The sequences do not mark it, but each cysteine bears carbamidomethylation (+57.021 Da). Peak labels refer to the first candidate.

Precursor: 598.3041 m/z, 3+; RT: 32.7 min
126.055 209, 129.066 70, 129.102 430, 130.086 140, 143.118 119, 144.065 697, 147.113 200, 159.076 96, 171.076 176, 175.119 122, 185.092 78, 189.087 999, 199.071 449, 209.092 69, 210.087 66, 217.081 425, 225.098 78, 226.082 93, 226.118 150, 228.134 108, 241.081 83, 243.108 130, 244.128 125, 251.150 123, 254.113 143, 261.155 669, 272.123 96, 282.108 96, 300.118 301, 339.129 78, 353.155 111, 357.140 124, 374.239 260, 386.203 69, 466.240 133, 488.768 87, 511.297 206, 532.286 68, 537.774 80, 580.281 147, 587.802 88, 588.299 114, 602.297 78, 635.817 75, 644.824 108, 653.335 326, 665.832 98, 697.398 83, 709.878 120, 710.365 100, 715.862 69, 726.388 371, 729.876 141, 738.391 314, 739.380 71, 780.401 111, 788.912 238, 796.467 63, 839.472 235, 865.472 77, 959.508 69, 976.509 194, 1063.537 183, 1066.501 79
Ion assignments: y1-H2O = 129.10 | y1-NH3 = 130.09 | y1 = 147.11 | int TG = 159.08 | a2 = 189.09 | b2-H2O = 199.07 | b2 = 217.08 | int SH = 225.10 | int LN = 228.13 | int NQ = 243.11 | y2-NH3 = 244.13 | int HL = 251.15 | y2 = 261.16 | b3-H2O = 300.12 | int QSH = 353.16 | b4-H2O = 357.14 | y3 = 374.24 | int TGLN = 386.20 | int QSHL = 466.24 | y8^2+ = 488.77 | y4 = 511.30 | y9^2+ = 532.29 | y10-NH3^2+ = 587.80 | y10-NH3^2+ isotope = 588.30 | y11-NH3^2+ = 644.82 | y11^2+ = 653.34 | y12^2+ = 709.88 | y6 = 726.39 | y13-NH3^2+ = 729.88 | y13^2+ = 738.39 | y14-NH3^2+ = 780.40 | y14^2+ = 788.91 | y7 = 839.47 | y8-NH3 = 959.51
Potential peptides: {"DTTGLNQSHLSQHLNK": "99%"}
PTMs: none
Chemical formula: C74H121N25O27
Error: +2.3 ppm
Explained intensity: 67%
Bond coverage: 12 of 15
Protein: Hepatocyte nuclear factor 1-alpha (HNF1A, P20823)
Precursor neutral mass: 1791.890 Da

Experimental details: Species: Homo sapiens. The sample: clinical group: histologically normal; time: fetal; material: liver; extract: basic reversed-phase peptide fractionation; method: basic reversed-phase fractionation, LTQ Orbitrap Elite; fraction: 22. Fragmentation type: HCD.